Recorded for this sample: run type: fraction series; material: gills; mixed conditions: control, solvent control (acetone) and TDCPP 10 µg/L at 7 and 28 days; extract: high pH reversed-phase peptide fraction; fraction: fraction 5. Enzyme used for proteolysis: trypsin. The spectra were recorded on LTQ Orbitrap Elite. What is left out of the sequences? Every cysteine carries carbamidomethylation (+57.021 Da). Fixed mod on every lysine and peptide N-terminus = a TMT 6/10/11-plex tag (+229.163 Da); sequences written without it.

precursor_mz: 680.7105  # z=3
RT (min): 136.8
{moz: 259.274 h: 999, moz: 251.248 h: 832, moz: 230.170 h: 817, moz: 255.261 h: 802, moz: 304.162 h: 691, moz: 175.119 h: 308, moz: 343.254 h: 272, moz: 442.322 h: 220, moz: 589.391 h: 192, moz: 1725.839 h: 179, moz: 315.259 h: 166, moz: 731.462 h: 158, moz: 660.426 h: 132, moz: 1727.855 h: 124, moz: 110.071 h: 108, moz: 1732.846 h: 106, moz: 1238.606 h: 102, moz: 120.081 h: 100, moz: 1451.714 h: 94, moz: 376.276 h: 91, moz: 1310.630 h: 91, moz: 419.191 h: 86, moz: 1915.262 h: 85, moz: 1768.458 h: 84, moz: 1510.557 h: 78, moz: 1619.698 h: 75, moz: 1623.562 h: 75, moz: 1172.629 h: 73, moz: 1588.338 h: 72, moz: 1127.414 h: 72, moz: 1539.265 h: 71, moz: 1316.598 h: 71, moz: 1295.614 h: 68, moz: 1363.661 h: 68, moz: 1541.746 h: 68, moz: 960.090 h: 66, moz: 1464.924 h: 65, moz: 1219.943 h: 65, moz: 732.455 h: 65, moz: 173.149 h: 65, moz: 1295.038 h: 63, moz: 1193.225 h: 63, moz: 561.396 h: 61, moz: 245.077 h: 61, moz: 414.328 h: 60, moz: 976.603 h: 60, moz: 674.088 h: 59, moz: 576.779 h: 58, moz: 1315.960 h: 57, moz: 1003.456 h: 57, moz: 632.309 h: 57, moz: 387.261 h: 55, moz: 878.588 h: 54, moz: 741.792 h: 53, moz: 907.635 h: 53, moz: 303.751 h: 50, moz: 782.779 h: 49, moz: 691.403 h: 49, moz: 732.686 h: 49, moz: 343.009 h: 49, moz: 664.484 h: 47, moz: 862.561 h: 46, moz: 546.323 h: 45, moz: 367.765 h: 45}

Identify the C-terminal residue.
Arginine (R).

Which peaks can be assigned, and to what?
120.081 [Imm-F] | 175.119 [y1] | 230.170 [whole tag] | 304.162 [y2] | 315.259 [a1] | 343.254 [b1] | 414.328 [a2] | 419.191 [y3] | 442.322 [b2] | 561.396 [a3] | 589.391 [b3] | 660.426 [b4] | 731.462 [b5] | 1363.661 [y10-NH3]

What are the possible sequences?
LVFAAAGKEFEDER
Est. probability: 99%

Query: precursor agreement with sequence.
+0.2 ppm, based on a calculated m/z of 680.7104.

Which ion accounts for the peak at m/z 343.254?
Peak m/z 343.254 -> b1: the first residue (L), charge 1+.